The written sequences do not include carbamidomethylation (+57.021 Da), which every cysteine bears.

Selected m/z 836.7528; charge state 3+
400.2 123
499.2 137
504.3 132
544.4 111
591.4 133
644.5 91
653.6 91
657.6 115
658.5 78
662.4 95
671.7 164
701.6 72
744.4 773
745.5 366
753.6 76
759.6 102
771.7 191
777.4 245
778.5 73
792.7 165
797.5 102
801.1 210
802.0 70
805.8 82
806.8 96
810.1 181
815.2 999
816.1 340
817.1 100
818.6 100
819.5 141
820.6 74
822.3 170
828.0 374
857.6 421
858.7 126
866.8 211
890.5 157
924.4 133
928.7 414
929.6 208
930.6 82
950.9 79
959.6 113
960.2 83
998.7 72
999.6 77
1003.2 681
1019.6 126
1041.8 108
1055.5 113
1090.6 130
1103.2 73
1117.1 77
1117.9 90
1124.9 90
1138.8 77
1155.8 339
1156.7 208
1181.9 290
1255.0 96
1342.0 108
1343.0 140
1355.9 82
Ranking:
  NLDGDVITRASYIAELDASDIEK (prob. 99%)
PTMs: none; Elemental formula: C107H174N28O41; Calculated mass: 2507.2391 Da; Mass error: -1.0 ppm; Share of listed intensity explained: 34%; Backbone bonds with an ion: 12 of 22; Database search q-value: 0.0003; From protein: Glutamine--fructose-6-phosphate aminotransferase [isomerizing] (glmS, P0CI73); Residues: 223-245; Organism: Bacillus subtilis; Precursor neutral mass: 2507.237 Da; Residues the ladder does not order: N1-G4, D5-A10, S11-Y12, D20-I21
Marked peaks:
b4: 400.2
y4: 504.3
y5: 591.4
y6-H2O or b12-H2O 2+: 644.5
b12 2+: 653.6
y6: 662.4
y7: 777.4
y7 isotope: 778.5
b15-H2O 2+: 801.1
b15 2+: 810.1
b16-H2O 2+: 857.6
b16 2+: 866.8
y8: 890.5
b17 2+: 924.4
b18 2+: 959.6
b19 2+: 1003.2
y9: 1019.6
b10: 1055.5
y10: 1090.6
b21 2+: 1117.1
b22 2+: 1181.9

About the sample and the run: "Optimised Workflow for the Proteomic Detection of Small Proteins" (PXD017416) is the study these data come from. The sample comes from Bacillus subtilis subsp. subtilis str. 168. Sample conditions: strain: 168 trp+; material: cells; extract: Lys-C digest; method: LTQ Orbitrap Elite, CID. Dissociation method: CID. Expect fragment mass errors of up to 0.5 m/z.